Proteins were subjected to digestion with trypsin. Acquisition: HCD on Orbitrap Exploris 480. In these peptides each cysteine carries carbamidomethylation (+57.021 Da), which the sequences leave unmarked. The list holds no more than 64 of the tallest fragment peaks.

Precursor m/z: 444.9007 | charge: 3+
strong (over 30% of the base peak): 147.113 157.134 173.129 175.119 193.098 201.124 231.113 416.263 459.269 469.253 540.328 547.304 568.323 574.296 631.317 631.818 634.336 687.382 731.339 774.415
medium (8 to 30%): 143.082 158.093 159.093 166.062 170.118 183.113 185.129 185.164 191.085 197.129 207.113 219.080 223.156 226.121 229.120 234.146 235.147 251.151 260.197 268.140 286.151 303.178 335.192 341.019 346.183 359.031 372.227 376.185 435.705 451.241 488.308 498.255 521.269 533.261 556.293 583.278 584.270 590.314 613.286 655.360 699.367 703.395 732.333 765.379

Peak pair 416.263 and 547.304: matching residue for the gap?
Peak-to-peak difference 131.041; matches methionine (M), residue mass 131.040.

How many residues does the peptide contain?
11 residues long.

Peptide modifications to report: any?
No.

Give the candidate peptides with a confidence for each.
QRPSVMSMLQR
Conf.: 0.99

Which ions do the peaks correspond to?
175.119 y1 +R
303.178 y2 +Q
416.263 y3 +L
547.304 y4 +M
634.336 y5 +S
765.379 y6 +M
469.253 b4
568.323 b5 +V
699.367 b6 +M
158.093 y1-NH3
286.151 y2-NH3
268.140 b2-NH3
451.241 b4-H2O
540.328 a5
Probably co-isolated: LSLDINGR, charge 2, m/z 444.25; its peaks: b2 201.124, y3 346.183, y4 459.269, y5 574.296, y6 687.382, y7 774.415